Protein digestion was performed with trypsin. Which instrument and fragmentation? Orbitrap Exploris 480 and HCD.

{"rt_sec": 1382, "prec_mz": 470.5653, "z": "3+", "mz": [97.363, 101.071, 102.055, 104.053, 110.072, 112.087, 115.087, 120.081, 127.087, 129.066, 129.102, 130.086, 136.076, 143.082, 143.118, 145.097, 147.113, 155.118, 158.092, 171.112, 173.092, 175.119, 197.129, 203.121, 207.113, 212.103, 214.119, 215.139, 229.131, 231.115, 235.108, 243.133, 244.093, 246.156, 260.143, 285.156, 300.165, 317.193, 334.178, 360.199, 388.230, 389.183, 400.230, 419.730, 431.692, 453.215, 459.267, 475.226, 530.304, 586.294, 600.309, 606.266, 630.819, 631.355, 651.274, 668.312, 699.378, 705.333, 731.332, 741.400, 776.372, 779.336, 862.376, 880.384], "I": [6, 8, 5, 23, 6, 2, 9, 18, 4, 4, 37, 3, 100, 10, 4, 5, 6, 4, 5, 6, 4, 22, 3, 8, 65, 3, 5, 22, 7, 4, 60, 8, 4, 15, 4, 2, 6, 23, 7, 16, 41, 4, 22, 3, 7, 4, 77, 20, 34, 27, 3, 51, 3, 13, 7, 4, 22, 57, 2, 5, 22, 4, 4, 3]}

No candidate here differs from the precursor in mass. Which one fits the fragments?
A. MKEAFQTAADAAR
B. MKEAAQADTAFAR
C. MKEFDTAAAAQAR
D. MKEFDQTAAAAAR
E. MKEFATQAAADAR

Option D.

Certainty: firm, 99%
Peak annotations: 459.267 [y5], 388.230 [y4], 530.304 [y6], 317.193 [y3], 104.053 [Imm-M], 175.119 [y1], 120.081 [Imm-F], 246.156 [y2], 631.355 [y7], 101.071 [Imm-Q], 229.131 [y2-NH3], 651.274 [b5], 431.692 [b7-H2O++], 300.165 [y3-NH3], 158.092 [y1-NH3], 214.119 [int. AAA], 741.400 [y8-H2O], 102.055 [Imm-E], 260.143 [b2], 389.183 [b3], 779.336 [b6], 862.376 [b7-H2O], 880.384 [b7], 630.819 [y12-H2O++], 285.156 [int. AAAA], 112.087 [Imm-R-NH3]
Another precursor seems to contribute: YAVMDNAR, charge 2, m/z 470.22; its peaks: 235.108 [b2], 334.178 [b3], 360.199 [y3], 475.226 [y4], 606.266 [y5], 705.333 [y6], 776.372 [y7]